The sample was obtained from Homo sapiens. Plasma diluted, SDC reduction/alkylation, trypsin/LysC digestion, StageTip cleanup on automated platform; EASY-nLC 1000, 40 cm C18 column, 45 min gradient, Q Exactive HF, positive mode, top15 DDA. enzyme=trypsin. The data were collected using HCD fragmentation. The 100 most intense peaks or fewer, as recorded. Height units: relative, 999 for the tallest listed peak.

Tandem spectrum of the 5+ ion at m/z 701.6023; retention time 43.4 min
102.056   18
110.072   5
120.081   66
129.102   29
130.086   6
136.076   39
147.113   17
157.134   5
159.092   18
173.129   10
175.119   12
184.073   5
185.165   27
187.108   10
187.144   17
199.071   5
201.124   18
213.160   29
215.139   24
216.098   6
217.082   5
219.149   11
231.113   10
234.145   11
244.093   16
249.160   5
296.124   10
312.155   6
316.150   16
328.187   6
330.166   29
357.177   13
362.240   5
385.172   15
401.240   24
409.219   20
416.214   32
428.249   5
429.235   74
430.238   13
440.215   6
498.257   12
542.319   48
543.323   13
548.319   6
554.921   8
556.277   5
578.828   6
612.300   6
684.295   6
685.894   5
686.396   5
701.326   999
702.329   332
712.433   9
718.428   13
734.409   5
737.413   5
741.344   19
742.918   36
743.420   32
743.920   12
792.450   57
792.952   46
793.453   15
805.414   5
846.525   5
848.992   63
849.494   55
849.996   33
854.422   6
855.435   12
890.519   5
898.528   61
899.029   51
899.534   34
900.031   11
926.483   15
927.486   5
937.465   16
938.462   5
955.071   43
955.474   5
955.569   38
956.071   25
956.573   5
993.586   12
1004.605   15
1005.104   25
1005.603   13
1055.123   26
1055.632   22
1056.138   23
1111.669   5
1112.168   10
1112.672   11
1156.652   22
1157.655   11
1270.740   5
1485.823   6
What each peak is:
mz,ion
147.113,y1
234.145,y2
362.240,y3
548.319,y4
718.428,y6
846.525,y7
993.586,y8
1156.652,y9
578.828,y9(2+)
685.894,y11(2+)
742.918,y12(2+)
792.450,y13(2+)
848.992,y14(2+)
898.528,y15(2+)
955.071,y16(2+)
1004.605,y17(2+)
1055.123,y18(2+)
1111.669,y19(2+)
215.139,b2
330.166,b3
429.235,b4
542.319,b5
926.483,b9
129.102,y1-H2O
130.086,y1-NH3
734.409,y12-NH3(2+)
312.155,b3-H2O
187.144,a2
401.240,a4
173.129,internal-TV-CO
185.165,internal-VI-CO
199.071,internal-TD-H2O
201.124,internal-TV
213.160,internal-VI
216.098,internal-NT
217.082,internal-TD
244.093,internal-NE
316.150,internal-TDV
328.187,internal-DVI
357.177,internal-INE
385.172,internal-PSEA
428.249,internal-LVNT
498.257,internal-PSEAI
612.300,internal-PSEAIN
102.056,immonium E
120.081,immonium F
136.076,immonium Y
159.092,immonium W
430.238,b4 iso1
543.323,b5 iso1
686.396,y11(2+) iso1
743.420,y12(2+) iso1
743.920,y12(2+) iso2
792.952,y13(2+) iso1
793.453,y13(2+) iso2
849.494,y14(2+) iso1
849.996,y14(2+) iso2
899.029,y15(2+) iso1
899.534,y15(2+) iso2
900.031,y15(2+) iso3
927.486,b9 iso1
955.569,y16(2+) iso1
956.071,y16(2+) iso2
956.573,y16(2+) iso3
1005.104,y17(2+) iso1
1005.603,y17(2+) iso2
1055.632,y18(2+) iso1
1056.138,y18(2+) iso2
1112.168,y19(2+) iso1
1112.672,y19(2+) iso2
1157.655,y9 iso1
Potential peptides:
  ITDVIPSEAINELTVLVLVNTIYFKGLWKSK [0.99]
Mods: none
Intensity explained: 49%
Backbone bonds with an ion: 22 of 30
Protein match: Antithrombin-III (SERPINC1, P01008)
Residues: 230-260
Protein's organism: Homo sapiens
Neutral mass: 3502.975 Da
Order not fixed by the main ion series: I1-T2, P6-A9, I10-E12, T21-I22, G26-L27